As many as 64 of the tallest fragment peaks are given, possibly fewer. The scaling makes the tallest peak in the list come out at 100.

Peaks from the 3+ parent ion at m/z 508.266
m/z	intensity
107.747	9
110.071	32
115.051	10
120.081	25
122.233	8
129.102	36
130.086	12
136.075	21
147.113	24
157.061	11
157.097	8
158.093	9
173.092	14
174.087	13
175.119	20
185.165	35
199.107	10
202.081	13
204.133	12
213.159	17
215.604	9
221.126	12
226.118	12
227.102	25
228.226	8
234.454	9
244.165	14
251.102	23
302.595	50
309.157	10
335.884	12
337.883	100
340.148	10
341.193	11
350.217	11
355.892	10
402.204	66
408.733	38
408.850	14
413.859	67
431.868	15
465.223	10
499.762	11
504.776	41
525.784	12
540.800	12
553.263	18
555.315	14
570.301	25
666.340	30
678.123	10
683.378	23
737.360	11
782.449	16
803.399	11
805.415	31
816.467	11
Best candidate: NSEIAPEVLTQHGK (secure, 99%)
Modified residues: none; Monoisotopic mass: 1521.7787 Da; Matched intensity: 23%; Source protein: Citrate synthase (ASPBRDRAFT_46350, A0A1L9UBK7); Protein's organism: Aspergillus brasiliensis; Observed mass: 1521.776 Da
Assignments:
107.747	9	unassigned
110.071	32	imm(H)
115.051	10	unassigned
120.081	25	unassigned
122.233	8	unassigned
129.102	36	y1-H2O
130.086	12	y1-NH3
136.075	21	unassigned
147.113	24	y1
157.061	11	unassigned
157.097	8	unassigned
158.093	9	unassigned
173.092	14	unassigned
174.087	13	a2
175.119	20	unassigned
185.165	35	unassigned
199.107	10	unassigned
202.081	13	b2
204.133	12	y2
213.159	17	unassigned
215.604	9	unassigned
221.126	12	unassigned
226.118	12	unassigned
227.102	25	unassigned
228.226	8	unassigned
234.454	9	unassigned
244.165	14	unassigned
251.102	23	unassigned
302.595	50	unassigned
309.157	10	unassigned
335.884	12	unassigned
337.883	100	unassigned
340.148	10	unassigned
341.193	11	y3
350.217	11	unassigned
355.892	10	unassigned
402.204	66	unassigned
408.733	38	unassigned
408.850	14	unassigned
413.859	67	unassigned
431.868	15	unassigned
465.223	10	unassigned
499.762	11	unassigned
504.776	41	y9^2
525.784	12	unassigned
540.800	12	unassigned
553.263	18	unassigned
555.315	14	unassigned
570.301	25	y5
666.340	30	unassigned
678.123	10	unassigned
683.378	23	y6
737.360	11	unassigned
782.449	16	y7
803.399	11	unassigned
805.415	31	unassigned
816.467	11	unassigned

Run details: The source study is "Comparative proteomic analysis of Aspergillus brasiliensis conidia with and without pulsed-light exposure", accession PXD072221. Sample organism: Aspergillus brasiliensis CBS 101740. The sample: strain: CBS 101740; material: conidia; treatment: untreated control; dose: 0 J/cm2. Enzymatic digestion was performed using trypsin. For these measurements the instrument was Q Exactive HF.